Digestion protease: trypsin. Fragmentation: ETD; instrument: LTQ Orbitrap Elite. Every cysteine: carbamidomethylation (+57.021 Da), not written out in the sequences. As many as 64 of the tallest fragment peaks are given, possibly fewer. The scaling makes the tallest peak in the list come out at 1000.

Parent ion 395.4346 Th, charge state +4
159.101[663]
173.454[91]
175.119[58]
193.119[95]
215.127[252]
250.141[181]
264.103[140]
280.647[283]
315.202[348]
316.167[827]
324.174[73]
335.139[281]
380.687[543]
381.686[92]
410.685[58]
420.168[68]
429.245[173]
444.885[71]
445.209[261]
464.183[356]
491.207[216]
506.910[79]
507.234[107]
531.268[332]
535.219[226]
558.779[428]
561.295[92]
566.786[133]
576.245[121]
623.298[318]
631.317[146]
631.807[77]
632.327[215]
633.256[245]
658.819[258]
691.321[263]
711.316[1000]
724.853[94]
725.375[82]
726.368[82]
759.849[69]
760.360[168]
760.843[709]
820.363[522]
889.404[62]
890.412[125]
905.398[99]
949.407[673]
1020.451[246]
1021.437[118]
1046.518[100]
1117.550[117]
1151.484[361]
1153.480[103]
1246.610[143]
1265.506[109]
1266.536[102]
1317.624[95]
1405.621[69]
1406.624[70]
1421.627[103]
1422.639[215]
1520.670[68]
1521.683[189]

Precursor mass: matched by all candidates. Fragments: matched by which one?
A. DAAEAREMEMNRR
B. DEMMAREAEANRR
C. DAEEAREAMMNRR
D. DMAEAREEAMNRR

The peptide is DMAEAREEAMNRR (D). Tally of matched c and z ions: 19 for A, 10 for B, 16 for C and 27 for D.

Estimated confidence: firm
Ion assignments: z1 = 159.101 | y1 = 175.119 | z3++ = 215.127 | c2 = 264.103 | z4++ = 280.647 | z2 = 315.202 | z5++ = 316.167 | c3 = 335.139 | z6++ = 380.687 | c7++ = 410.685 | z3 = 429.245 | z7++ = 445.209 | c4 = 464.183 | c5 = 535.219 | z9++ = 558.779 | z4+H = 561.295 | c10++ = 576.245 | z10++ = 623.298 | z5 = 631.317 | z5+H = 632.327 | z11++ = 658.819 | c6 = 691.321 | c12++ = 711.316 | z6 = 760.360 | c7 = 820.363 | z7 = 889.404 | z7+H = 890.412 | c8 = 949.407 | c9 = 1020.451 | z8+H = 1046.518 | z9+H = 1117.550 | c10 = 1151.484 | c12 = 1421.627